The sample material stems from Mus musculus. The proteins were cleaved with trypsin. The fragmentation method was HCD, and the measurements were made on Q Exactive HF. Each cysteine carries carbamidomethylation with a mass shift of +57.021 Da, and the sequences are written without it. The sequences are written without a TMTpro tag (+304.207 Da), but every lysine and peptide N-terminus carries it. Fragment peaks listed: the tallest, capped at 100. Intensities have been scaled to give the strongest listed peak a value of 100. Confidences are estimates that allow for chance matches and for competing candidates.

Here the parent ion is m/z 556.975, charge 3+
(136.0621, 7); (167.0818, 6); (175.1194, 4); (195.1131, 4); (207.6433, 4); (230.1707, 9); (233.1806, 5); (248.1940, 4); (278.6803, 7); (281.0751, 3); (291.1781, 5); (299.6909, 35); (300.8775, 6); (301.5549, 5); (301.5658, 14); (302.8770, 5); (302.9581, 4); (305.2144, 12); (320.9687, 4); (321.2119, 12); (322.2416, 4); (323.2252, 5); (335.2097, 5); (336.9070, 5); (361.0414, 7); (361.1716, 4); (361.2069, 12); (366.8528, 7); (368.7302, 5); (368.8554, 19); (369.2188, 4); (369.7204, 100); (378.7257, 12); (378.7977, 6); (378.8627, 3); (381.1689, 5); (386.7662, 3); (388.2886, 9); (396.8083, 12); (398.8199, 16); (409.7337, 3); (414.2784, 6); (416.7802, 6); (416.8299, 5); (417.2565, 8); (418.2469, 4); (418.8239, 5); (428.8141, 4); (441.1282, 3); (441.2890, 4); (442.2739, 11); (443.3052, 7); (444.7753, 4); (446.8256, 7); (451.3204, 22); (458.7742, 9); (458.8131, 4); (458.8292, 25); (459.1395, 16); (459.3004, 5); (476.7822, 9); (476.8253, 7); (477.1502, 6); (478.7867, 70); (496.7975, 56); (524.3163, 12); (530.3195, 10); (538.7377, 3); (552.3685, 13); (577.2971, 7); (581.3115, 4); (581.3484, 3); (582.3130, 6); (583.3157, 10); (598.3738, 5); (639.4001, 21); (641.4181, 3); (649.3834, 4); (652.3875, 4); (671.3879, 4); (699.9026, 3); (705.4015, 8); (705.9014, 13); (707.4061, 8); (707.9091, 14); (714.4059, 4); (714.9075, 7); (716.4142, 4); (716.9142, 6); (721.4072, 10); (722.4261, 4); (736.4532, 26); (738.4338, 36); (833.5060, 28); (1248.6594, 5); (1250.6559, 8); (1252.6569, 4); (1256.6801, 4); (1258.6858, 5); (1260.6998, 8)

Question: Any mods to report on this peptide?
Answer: Yes, this peptide has phosphorylation on T5.

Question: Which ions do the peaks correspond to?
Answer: {"y1 +R": 175.1194, "y3 +KE": 736.4532, "y3^2+": 368.7302, "y4 +P": 833.5060, "y4^2+": 417.2565, "b1 +H": 442.2739, "b3 +GV": 598.3738, "b3^2+": 299.6909, "y5-H3PO4^2+": 458.7742, "y7-NH3^2+": 577.2971, "b5-H3PO4": 738.4338, "b5-H3PO4^2+": 369.7204, "b6-H3PO4^2+": 418.2469, "a1": 414.2784, "prec-H3PO4^3+": 524.3163, "tag ion": 305.2144}

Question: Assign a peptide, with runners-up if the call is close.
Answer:
1. HGVGT[+79.9663]PKER | very likely

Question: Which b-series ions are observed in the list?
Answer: b1 and b3.

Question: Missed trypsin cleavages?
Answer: 1, C-terminal to K7.

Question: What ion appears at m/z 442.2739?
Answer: m/z 442.2739 is identified as b1, representing the first residue (H), charge 1+.